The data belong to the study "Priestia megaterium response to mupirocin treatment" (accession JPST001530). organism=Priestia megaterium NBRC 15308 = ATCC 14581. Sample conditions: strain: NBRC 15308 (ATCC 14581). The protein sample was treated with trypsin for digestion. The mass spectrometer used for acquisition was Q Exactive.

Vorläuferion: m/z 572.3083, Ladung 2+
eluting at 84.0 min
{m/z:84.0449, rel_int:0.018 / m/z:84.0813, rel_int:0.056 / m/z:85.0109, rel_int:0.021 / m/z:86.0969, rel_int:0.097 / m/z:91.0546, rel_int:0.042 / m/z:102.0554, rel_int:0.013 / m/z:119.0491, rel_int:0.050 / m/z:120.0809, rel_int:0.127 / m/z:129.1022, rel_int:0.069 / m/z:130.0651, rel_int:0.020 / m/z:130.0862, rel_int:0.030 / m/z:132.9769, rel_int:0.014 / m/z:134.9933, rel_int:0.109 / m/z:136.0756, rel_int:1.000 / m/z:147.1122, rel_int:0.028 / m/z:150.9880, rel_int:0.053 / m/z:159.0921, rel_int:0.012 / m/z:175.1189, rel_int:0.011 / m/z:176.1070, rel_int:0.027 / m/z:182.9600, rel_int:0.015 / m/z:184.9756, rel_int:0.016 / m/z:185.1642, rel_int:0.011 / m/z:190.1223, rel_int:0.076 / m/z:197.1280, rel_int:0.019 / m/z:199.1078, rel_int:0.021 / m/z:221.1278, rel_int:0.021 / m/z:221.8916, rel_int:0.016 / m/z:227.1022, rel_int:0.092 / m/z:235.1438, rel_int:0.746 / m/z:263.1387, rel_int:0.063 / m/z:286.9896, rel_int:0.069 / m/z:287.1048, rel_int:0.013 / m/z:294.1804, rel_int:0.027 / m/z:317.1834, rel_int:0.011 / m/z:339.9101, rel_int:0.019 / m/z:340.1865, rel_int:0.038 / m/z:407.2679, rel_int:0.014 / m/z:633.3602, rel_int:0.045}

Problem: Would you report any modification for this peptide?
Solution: None.

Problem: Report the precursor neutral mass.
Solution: Take the m/z, subtract 1.00728, multiply what remains by 2, and you get 1142.602 Da.

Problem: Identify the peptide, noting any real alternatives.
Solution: YVFTPEIFK (99%)

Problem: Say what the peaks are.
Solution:
136.0756  immonium Y
235.1438  a2
120.0809  immonium F
86.0969  immonium L/I
227.1022  internal PE
129.1022  y1-H2O
263.1387  b2
84.0813  immonium K-NH3
633.3602  y5
340.1865  internal PEI
130.0862  y1-NH3
147.1122  y1
294.1804  y2
199.1078  internal TP
84.0449  immonium E-H2O
407.2679  y3
102.0554  immonium E
317.1834  y5(2+)

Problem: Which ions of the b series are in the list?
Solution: b2.

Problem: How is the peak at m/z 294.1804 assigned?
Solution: The peak at m/z 294.1804 comes from y2, that is, the last 2 residues (FK), charge 1+.

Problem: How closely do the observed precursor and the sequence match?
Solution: A theoretical m/z of 572.3079 puts the error at +0.7 ppm.

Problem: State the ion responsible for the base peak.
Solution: Identity of m/z 136.0756: immonium Y - the immonium ion of tyrosine.